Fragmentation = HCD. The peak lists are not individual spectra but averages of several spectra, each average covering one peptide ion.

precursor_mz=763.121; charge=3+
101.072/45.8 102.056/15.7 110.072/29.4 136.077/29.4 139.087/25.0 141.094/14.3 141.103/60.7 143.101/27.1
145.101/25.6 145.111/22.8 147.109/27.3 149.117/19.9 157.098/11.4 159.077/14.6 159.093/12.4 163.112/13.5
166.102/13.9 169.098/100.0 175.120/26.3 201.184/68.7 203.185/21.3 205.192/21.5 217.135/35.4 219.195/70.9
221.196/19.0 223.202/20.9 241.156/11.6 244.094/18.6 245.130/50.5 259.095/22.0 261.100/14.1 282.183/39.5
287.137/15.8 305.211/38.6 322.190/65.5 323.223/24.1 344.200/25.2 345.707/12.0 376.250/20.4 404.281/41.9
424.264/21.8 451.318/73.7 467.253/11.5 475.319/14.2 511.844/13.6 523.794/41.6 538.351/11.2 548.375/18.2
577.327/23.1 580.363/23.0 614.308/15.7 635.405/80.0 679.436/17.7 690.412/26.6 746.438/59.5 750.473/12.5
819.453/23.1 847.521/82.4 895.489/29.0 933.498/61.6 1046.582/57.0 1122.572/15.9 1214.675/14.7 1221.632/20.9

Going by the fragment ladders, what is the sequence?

The precursor at m/z 763.121, charge 3+, has a neutral mass of 2286.341 Da.

y series, read from the C-terminus, starting from water plus a proton (19.018):
y1 451.318: +432.300 = K(+304.21)
y2 580.363: +129.045 = E
y3 679.436: +99.073 = V
y4 750.473: +71.037 = A
y5 847.521: +97.048 = P
Remaining mass between the last y ion and MH+: 1439.83 = an unread stretch

We read the b series from the N-terminus, starting from a proton (1.007):
b1 376.250: +375.243 = A with the terminal +304.21
b3 577.327: +201.077 = a gap that may be N + S (this step gives no order)
b4 690.412: +113.085 = L/I
b5 819.453: +129.041 = E
b6 933.498: +114.045 = N
b7 1046.582: +113.084 = L/I
b9 1214.675: +168.093 = a gap that may be A + P (this step gives no order)

b 1214.675 plus y 847.521 differs from the neutral mass plus two protons by 226.16 = maybe L/I + L/I

Partial sequence: [+304.2054]-A<gap 201.077>LENL<gap 168.093><gap 226.16>PAVEK[+304.2054]. Leu and Ile weigh the same, so both are written L.

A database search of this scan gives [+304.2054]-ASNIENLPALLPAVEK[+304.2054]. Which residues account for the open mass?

The gap of 201.077 is SN, calculated 201.075.
The gap of 168.093 is PA, calculated 168.090.
The gap of 226.16 is LL, calculated 226.168.
Calculated mass 2286.341 Da; observed 2286.341 Da.

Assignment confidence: 99%
Interpreted peaks:
451.318 → y1
580.363 → y2
679.436 → y3
750.473 → y4
847.521 → y5
424.264 → y5++
376.250 → b1
577.327 → b3
690.412 → b4
819.453 → b5
933.498 → b6
1046.582 → b7
1214.675 → b9
282.183 → internal-LPA
102.056 → imm(E)
305.211 → tag ion